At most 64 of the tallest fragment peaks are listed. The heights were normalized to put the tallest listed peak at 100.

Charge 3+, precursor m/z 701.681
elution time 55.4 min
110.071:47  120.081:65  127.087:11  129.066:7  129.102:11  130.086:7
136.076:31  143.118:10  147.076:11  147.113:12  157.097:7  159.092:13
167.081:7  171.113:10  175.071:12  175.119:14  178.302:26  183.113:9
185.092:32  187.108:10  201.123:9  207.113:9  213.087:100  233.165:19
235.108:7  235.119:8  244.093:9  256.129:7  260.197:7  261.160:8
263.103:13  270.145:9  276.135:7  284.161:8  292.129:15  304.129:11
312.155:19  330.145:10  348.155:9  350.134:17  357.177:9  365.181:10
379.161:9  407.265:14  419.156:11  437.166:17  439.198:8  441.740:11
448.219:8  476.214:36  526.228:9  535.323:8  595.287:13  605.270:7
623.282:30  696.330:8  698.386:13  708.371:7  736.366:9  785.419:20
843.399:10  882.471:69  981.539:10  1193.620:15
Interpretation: SSFDSSVTVPDVPSYQFIK
Match confidence: confident
Molecular formula: C96H143N21O32
Matched intensity: 51%
Bond coverage: 11 of 18
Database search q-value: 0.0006
Source protein: Tyrosinase copper-binding domain-containing protein (O3P69_015327, A0AAW0T6A2)
Annotated peaks: 882.471 (y7) | 120.081 (imm. F) | 476.214 (int PSYQ) | 136.076 (imm. Y) | 623.282 (int PSYQF) | 785.419 (y6) | 312.155 (int VPD) | 437.166 (b4) | 350.134 (int SFD) | 1193.620 (y10) | 407.265 (y3) | 698.386 (y5) | 175.071 (b2) | 147.113 (y1) | 129.102 (y1-18) | 147.076 (a2) | 419.156 (b4-18) | 441.740 (y7^2) | 304.129 (b3-18) | 981.539 (y8) | 330.145 (int PSY-18) | 348.155 (int PSY) | 736.366 (int PSYQFI) | 526.228 (int SYQF) | 379.161 (int SYQ) | 284.161 (int VPS) | 535.323 (y4) | 439.198 (int YQF) | 260.197 (y2) | 130.086 (y1-17)

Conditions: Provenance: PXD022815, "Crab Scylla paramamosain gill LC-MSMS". Source species: Scylla paramamosain. Protein digestion was performed with trypsin. Instrument: Orbitrap Fusion Lumos (fragmentation by HCD).